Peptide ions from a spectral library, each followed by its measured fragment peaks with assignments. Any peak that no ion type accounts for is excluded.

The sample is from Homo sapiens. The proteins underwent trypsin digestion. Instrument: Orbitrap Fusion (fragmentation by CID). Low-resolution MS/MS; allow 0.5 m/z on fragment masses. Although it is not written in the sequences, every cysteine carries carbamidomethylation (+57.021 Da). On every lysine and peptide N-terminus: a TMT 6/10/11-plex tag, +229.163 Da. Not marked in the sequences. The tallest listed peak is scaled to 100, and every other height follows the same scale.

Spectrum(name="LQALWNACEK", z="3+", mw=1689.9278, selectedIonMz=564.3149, peakList=[(333.24, 16.9, "y3++"), (376.27, 35.5, "y1"), (421.42, 22.1, "b5++"), (425.98, 15.5, "y5++"), (478.38, 16.2, "b6++"), (487.35, 6.4, "y2-H2O"), (505.29, 33.4, "y2"), (506.32, 7.7, "y2 isotope"), (513.97, 100.0, "b7++"), (518.84, 11.5, "y6++"), (542.34, 6.2, "b3"), (593.93, 8.5, "b8++"), (655.41, 20.2, "b4"), (656.36, 7.7, "b4 isotope"), (658.78, 7.8, "b9++"), (665.25, 32.3, "y3"), (666.27, 13.1, "y3 isotope")])
Posterior probability: 99%